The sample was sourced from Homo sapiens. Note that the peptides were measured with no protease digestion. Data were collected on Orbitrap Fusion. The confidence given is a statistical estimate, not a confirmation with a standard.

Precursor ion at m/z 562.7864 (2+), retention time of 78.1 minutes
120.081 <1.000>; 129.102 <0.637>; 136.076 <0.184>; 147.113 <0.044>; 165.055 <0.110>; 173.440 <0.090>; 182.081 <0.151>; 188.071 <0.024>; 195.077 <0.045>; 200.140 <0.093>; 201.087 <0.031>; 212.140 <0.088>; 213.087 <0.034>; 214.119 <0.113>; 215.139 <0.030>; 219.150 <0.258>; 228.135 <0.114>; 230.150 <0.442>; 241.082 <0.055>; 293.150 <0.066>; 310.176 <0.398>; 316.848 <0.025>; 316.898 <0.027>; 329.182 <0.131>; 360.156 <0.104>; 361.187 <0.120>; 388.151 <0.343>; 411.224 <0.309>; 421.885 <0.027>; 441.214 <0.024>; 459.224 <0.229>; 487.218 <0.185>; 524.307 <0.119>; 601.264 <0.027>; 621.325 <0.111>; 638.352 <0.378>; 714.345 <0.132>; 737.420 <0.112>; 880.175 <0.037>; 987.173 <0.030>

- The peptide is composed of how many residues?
  Residue count: 9.

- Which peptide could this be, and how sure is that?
  (-17.03)-QEFVNITKY - 99%

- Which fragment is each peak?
  immonium F	120.08
immonium Y	136.08
y1	182.08
int NI-CO	200.14
int TK-H2O	212.14
a2	213.09
int VN	214.12
int IT	215.14
int NI	228.14
int TK	230.15
b2	241.08
y2-NH3	293.15
y2	310.18
int NIT	329.18
a3	360.16
int FVN	361.19
b3	388.15
y3	411.22
a4	459.22
b4	487.22
y4	524.31
b5	601.26
y5-NH3	621.33
y5	638.35
b6	714.35
y6	737.42

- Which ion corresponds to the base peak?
  The ion observed at m/z 120.081 is immonium F. It represents the immonium ion of phenylalanine.

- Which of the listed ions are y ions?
  y1, y2, y3, y4, y5 and y6.